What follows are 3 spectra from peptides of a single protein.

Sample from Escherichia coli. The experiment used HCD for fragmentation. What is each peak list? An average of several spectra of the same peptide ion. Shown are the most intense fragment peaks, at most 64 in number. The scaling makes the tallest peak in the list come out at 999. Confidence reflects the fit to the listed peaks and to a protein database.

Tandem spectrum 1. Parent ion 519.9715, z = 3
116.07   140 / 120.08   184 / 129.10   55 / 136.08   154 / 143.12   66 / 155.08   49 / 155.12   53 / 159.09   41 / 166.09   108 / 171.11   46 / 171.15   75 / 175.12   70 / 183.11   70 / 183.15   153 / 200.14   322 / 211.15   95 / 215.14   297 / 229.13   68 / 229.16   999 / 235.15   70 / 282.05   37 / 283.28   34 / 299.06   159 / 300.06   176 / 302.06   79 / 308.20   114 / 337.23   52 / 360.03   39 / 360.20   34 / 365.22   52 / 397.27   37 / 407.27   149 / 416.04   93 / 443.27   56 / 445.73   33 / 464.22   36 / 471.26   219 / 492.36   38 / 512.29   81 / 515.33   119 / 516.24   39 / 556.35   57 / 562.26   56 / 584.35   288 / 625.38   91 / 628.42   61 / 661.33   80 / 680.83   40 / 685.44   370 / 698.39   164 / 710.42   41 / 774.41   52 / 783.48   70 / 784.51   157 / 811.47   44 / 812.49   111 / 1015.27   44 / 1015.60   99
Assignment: LGEFDVLVGINLLR (99%)
Fragment annotation: Imm-F at 120.08; a2 at 143.12; b2 at 171.11; y1 at 175.12; y4 at 515.33; y10++ at 556.35; b5 at 562.26; y5 at 628.42; b6 at 661.33; y6 at 685.44; b7 at 774.41; y7 at 784.51

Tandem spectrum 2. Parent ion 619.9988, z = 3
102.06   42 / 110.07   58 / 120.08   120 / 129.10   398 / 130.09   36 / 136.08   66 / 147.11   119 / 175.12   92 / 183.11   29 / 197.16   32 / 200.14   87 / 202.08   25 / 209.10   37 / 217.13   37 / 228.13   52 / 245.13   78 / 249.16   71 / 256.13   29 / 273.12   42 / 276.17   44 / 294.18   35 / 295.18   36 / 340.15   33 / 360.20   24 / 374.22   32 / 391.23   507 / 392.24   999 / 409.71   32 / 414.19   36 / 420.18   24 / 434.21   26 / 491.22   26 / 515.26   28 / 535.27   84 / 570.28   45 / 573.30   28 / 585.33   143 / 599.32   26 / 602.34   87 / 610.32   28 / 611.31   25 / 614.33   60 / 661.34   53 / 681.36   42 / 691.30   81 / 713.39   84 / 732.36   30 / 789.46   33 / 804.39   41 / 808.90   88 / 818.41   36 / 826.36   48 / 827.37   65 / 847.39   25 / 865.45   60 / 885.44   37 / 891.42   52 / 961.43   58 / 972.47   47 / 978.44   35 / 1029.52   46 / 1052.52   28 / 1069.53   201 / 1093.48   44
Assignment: KLNSAFKPSGDQPEAIR (99%)
Fragment annotation: Imm-E at 102.06; Imm-F at 120.08; y1 at 175.12; NSA internal at 273.12; NSAF internal at 420.18; y10++ at 535.27; b11++ at 573.30; y5 at 585.33; y11++ at 599.32; prec-NH3+++ at 614.33; y6 at 713.39; b7 at 789.46; y15++ at 808.90; y16++ at 865.45; y8 at 885.44; y9 at 972.47; y10 at 1069.53

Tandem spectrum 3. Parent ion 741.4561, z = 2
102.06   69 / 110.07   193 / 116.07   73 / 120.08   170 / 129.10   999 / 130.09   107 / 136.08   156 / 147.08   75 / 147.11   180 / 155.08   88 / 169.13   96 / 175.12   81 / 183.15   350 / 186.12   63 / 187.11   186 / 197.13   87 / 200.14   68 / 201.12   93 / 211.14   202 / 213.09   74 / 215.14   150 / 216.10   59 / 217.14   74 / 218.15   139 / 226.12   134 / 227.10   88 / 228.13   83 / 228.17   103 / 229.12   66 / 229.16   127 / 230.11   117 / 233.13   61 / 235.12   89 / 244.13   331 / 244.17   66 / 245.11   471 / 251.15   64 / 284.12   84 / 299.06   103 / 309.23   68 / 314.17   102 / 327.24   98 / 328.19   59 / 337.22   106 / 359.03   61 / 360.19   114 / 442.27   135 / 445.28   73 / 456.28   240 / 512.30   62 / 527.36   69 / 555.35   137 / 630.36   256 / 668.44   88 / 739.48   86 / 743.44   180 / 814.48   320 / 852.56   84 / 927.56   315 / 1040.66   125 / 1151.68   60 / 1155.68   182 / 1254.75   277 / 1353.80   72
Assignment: KVVDILALGQNIAK (99%)
Fragment annotation: y1-H2O at 129.10; y1-NH3 at 130.09; y1 at 147.11; y2-H2O at 200.14; y2-NH3 at 201.12; b2-NH3 at 211.14; y2 at 218.15; b2 at 228.17; b3-H2O at 309.23; VVD internal at 314.17; b3 at 327.24; VDI internal at 328.19; b4 at 442.27; y4 at 445.28; a5 at 527.36; b5 at 555.35; y6 at 630.36; b6 at 668.44; b7 at 739.48; y7 at 743.44; y8 at 814.48; b8 at 852.56; y9 at 927.56; y10 at 1040.66; b11 at 1151.68; y11 at 1155.68; y12 at 1254.75

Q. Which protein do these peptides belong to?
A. UvrABC system protein B (uvrB, P0A8F8).

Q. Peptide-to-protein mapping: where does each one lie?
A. KLNSAFKPSGDQPEAIR (6-22), LGEFDVLVGINLLR (494-507), KVVDILALGQNIAK (592-605).

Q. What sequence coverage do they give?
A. 7% of the sequence (45 out of 673 residues).